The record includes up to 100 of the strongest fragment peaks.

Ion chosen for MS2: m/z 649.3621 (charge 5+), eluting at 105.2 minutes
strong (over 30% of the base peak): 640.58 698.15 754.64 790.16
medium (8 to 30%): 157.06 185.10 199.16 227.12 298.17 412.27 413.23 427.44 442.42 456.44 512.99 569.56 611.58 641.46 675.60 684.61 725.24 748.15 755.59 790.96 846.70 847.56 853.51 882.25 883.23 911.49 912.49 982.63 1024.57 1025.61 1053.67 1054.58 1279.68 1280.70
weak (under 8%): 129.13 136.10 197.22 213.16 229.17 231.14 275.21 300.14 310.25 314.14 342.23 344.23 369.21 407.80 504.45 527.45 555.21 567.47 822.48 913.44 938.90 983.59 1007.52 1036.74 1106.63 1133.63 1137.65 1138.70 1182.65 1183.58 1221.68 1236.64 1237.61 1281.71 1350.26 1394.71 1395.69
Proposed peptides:
#1 QQHFLSGLLLTELALALDPEAEGASLLHKK (0.99)
Chemical formula: C147H240N38O44
Mass error: +0.9 ppm
Intensity explained: 54%
Bond coverage: 15 of 29
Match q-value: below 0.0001
Observed mass: 3241.774 Da
What each peak is:
| m/z | ion |
|---|---|
| 229.17 | a_2 |
| 275.21 | y_2 |
| 412.27 | y_3 |
| 427.44 | y_8²⁺ |
| 456.44 | b_8²⁺ |
| 512.99 | b_9²⁺ |
| 527.45 | y_10²⁺ |
| 569.56 | b_10²⁺ |
| 640.58 | y_12²⁺ |
| 684.61 | b_12²⁺ |
| 698.15 | y_13²⁺ |
| 754.64 | y_14²⁺ |
| 790.16 | y_15²⁺ |
| 846.70 | y_16²⁺ |
| 853.51 | y_8 |
| 882.25 | y_17²⁺ |
| 911.49 | b_8 |
| 982.63 | y_9 or b_18²⁺ |
| 1007.52 | b_9-NH3 |
| 1024.57 | b_9 |
| 1025.61 | b_9 M+1 |
| 1053.67 | y_10 or y_20²⁺ |
| 1137.65 | b_10 |
| 1138.70 | b_10 M+1 |
| 1182.65 | y_11 |
| 1183.58 | y_11 M+1 |
| 1221.68 | b_11-NH3 |
| 1279.68 | y_12 |
| 1280.70 | y_12 M+1 |
| 1394.71 | y_13 |
| 1395.69 | y_13 M+1 |

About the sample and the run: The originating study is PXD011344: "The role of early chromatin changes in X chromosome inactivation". In terms of species, the sample is from Mus musculus. Sample details: strain: TX1072 female embryonic stem cell line or derived clone; material: embryonic stem cell nuclear extract; extract: anti-FLAG immunoprecipitation, on-bead digest. Digestion protease: trypsin. Peptides were fragmented with HCD and the spectra were recorded on Orbitrap Fusion. Low-resolution MS/MS; allow 0.5 m/z on fragment masses.